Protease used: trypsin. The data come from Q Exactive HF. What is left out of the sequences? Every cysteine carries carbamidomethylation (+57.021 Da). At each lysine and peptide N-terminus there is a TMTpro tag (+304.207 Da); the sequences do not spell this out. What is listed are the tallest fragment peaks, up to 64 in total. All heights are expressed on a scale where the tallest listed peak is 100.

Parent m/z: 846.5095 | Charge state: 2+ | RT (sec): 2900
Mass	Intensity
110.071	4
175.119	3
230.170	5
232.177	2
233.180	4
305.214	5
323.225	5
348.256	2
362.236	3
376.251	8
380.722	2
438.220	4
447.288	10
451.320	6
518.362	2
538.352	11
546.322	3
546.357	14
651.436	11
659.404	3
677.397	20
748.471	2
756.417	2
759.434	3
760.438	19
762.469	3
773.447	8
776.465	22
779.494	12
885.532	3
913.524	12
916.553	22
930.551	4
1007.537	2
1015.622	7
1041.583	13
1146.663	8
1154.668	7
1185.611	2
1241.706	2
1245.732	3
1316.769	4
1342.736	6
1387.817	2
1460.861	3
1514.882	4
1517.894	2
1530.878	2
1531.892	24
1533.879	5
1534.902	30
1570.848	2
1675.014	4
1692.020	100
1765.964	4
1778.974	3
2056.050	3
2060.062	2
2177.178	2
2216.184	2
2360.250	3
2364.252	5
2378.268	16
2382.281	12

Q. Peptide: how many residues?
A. Peptide length = 10 residues.

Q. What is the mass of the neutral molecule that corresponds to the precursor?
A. That works out to 1691.004 Da: (m/z − 1.00728) × 2.

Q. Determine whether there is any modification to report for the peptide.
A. Modifications to report: none.

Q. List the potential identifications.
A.
1. AAVMVHQLSK (confident)

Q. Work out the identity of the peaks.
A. immonium H (110.071), intact tag (305.214), a1 (348.256), b1 (376.251), b2 (447.288), y1 (451.320), a3 (518.362), y2 (538.352), b3 (546.357), y3 (651.436), b4 (677.397), a5 (748.471), y4-NH3 (762.469), b5 (776.465), y4 (779.494), a6 (885.532), b6 (913.524), y5 (916.553), y6 (1015.622), b7 (1041.583), y7 (1146.663), b8 (1154.668), b9 (1241.706), y8 (1245.732), y9 (1316.769), precursor (1692.020)

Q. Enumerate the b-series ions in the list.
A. b1, b2, b3, b4, b5, b6, b7, b8 and b9.

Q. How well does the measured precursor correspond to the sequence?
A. Calculated m/z: 846.5097; error: -0.3 ppm.